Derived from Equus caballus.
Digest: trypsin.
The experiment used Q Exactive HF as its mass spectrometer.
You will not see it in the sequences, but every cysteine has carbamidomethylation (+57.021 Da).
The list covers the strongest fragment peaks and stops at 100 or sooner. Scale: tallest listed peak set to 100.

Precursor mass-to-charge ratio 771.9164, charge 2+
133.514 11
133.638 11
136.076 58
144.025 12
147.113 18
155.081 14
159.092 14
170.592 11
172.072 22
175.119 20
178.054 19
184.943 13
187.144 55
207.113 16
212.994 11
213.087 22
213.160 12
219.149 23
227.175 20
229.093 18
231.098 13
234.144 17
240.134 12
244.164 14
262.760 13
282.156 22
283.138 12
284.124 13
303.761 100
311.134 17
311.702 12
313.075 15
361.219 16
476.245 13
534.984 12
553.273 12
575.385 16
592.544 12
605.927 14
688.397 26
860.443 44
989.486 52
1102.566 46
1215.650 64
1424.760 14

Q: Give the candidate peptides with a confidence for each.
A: {"GNGVLLEGDLVDVSR": 0.90}

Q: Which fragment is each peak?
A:
m/z 172.072: b2
m/z 175.119: y1
m/z 229.093: b3
m/z 311.134: b4-NH3
m/z 361.219: y3
m/z 476.245: y4
m/z 688.397: y6
m/z 860.443: y8
m/z 989.486: y9
m/z 1102.566: y10
m/z 1215.650: y11

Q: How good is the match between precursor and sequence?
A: +8.6 ppm, based on a calculated m/z of 771.9097.